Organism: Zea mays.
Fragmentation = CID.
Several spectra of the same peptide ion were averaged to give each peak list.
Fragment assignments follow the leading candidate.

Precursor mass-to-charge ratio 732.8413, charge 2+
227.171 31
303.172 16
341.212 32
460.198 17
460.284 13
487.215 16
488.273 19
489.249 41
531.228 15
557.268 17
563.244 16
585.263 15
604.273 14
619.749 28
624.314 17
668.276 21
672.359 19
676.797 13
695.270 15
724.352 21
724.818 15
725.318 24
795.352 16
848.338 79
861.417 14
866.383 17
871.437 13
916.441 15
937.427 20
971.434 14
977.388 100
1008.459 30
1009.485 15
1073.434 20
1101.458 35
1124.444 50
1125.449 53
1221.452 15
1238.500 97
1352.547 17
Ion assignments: b2 (227.171) | y2 (303.172) | b3 (341.212) | a4 (460.284) | b4 (488.273) | y3 (489.249) | y4 (604.273) | y9^2 (619.749) | y6 (848.338) | y7 (977.388) | y8 (1124.444) | y8 M+1 (1125.449) | y9-NH3 (1221.452) | y9 (1238.500)
Peptide: IINFEDEDWQR (99%)
Chemical formula: C65H93N17O22; Monoisotopic mass: 1463.6681 Da